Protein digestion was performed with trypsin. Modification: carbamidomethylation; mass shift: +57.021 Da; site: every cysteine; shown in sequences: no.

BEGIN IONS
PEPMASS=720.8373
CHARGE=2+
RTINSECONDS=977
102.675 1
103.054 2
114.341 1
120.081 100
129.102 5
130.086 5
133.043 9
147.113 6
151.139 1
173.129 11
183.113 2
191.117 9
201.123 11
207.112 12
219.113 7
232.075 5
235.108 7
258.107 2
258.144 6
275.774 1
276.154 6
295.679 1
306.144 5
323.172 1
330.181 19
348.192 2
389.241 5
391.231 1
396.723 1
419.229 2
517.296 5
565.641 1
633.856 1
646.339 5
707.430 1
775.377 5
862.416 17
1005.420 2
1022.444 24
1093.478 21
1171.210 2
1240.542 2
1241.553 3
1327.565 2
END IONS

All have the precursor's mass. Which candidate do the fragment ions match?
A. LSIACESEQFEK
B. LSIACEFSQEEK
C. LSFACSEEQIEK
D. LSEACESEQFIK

C, LSFACSEEQIEK. b and y ions that find a matching peak: 5 for A, 5 for B, 14 for C and 4 for D.

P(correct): 99%
Identified fragments: 147.113 y1 +K | 276.154 y2 +E | 389.241 y3 +I | 517.296 y4 +Q | 646.339 y5 +E | 775.377 y6 +E | 862.416 y7 +S | 1022.444 y8 +C | 1093.478 y9 +A | 1240.542 y10 +F | 1327.565 y11 +S | 201.123 b2 +LS | 348.192 b3 +F | 419.229 b4 +A | 129.102 y1-H2O | 130.086 y1-NH3 | 258.144 y2-H2O | 1005.420 y8-NH3 | 183.113 b2-H2O | 330.181 b3-H2O | 173.129 a2 | 391.231 a4 | 191.117 int. FA-CO | 207.112 int. SF-CO | 219.113 int. FA | 232.075 int. AC | 235.108 int. SF | 258.107 int. EQ | 306.144 int. SFA | 120.081 F immonium | 133.043 C(cam) immonium | 1241.553 y10 isotope